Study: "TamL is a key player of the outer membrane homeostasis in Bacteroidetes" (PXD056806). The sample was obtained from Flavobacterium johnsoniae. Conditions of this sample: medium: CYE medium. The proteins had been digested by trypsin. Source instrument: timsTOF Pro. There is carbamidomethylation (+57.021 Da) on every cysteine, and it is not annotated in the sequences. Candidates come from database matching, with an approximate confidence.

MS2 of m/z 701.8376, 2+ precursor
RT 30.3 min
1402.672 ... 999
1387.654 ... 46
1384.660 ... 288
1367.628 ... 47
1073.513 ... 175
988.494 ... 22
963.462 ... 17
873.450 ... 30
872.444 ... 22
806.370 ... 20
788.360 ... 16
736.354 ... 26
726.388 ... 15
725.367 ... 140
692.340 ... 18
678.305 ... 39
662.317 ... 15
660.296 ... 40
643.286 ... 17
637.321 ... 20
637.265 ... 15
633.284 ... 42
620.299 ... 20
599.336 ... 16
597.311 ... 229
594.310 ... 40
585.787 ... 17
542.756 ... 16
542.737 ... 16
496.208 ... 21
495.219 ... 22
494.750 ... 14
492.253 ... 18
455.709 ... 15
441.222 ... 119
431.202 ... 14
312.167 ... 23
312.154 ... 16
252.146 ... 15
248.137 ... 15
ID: ESLSNFQGVEHR [0.99]
Modifications: none
Molecular formula: C59H91N19O21
Precursor error: -2.2 ppm
Explained intensity: 68%
Cleavages seen: 6 of 11
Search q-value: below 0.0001
Protein match: UDP-N-acetylmuramoylalanine--D-glutamate ligase (murD, A0A1J7CK56)
Neutral mass: 1401.661 Da
Ions assigned: y3 (441.222) | y5 (597.311) | y6 (725.367) | y7 (872.444) | y9 (1073.513) | y11^2 (637.321) | b6 (678.305) | b7 (806.370) | b3-H2O (312.154) | b6-H2O (660.296) | b7-H2O (788.360) | precursor (1402.672)